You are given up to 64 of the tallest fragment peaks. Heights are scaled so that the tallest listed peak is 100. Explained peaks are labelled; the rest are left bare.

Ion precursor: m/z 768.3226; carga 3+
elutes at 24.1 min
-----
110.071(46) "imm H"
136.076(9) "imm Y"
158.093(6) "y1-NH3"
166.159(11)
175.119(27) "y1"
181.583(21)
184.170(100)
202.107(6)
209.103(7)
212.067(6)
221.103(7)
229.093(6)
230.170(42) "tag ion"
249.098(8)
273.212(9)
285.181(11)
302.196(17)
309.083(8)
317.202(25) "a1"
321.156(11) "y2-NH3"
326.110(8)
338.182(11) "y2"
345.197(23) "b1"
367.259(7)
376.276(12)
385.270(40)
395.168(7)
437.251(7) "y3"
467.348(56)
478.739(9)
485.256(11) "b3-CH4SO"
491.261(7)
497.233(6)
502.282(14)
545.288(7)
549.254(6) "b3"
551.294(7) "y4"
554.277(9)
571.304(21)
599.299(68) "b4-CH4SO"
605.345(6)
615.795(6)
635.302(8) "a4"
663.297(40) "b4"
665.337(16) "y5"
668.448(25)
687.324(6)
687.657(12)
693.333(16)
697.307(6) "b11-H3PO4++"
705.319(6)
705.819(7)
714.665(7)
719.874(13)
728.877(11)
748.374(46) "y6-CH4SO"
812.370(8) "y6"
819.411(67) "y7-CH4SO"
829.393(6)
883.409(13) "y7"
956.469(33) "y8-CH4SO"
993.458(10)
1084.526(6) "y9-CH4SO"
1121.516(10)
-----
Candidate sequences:
1. (+229.16)-DM(+15.99)GNPS(+79.97)NNQHAM(+15.99)NNVYR [0.99]
Modifications: a TMT 6/10/11-plex tag on the N-terminus, oxidation on M2, phosphorylation on S6 and oxidation on M12
Error: +0.0 ppm
Bonds covered: 10 of 16
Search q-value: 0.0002
Species: Plasmodium falciparum
Measured neutral mass: 2301.946 Da

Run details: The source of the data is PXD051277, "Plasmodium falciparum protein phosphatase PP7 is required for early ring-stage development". The sample derives from Plasmodium falciparum 3D7. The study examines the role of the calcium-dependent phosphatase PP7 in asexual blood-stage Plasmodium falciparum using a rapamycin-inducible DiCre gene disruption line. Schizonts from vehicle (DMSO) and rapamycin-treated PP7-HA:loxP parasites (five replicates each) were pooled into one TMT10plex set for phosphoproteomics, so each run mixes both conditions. Experimental condition: strain: 3D7 DiCre PP7-HA:loxP; material: schizonts (saponin-lysed parasite pellet); medium: RPMI 1640 with Albumax II in human erythrocytes; extract: SMOAC phosphopeptide enrichment, basic reversed-phase fractionation; tmt channels: vehicle (DMSO) vs rapamycin-induced PP7 disruption, 5 each; fraction: fraction 4. For digestion, trypsin was used. MS/MS on Orbitrap Eclipse, fragmentation by HCD.